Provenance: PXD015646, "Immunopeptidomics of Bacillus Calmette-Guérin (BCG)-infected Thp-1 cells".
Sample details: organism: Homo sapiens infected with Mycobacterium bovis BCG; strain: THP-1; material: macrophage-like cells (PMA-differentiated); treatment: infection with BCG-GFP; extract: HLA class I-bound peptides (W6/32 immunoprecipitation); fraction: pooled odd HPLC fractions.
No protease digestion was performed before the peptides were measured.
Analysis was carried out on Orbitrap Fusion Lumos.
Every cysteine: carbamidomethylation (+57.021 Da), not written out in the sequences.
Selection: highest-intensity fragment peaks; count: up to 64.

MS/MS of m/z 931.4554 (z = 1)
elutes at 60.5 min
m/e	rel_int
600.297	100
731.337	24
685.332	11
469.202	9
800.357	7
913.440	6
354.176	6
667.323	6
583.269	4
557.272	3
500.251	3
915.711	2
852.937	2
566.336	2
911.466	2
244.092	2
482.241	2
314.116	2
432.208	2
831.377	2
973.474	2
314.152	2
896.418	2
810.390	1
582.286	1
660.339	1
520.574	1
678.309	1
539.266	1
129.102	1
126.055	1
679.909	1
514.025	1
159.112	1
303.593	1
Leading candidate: VTMPAGQDL, probability 0.99
Mass error: +0.1 ppm
Backbone bonds with an ion: 6 of 8
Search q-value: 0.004
Protein: Nuclear transcription factor Y subunit gamma (NFYC, Q13952)
Position in protein: 427-435
Order taken from the database: V1-T2, P4-A5
Marked peaks: 244.092 int. QD | 354.176 int. PAGQ | 432.208 y4 | 469.202 int. PAGQD | 482.241 b5-18 | 500.251 b5 | 539.266 b6-18 | 557.272 b6 | 582.286 y6-18 | 583.269 y6-17 | 600.297 y6 | 667.323 b7-18 | 685.332 b7 | 731.337 y7 | 800.357 b8 | 913.440 precursor-18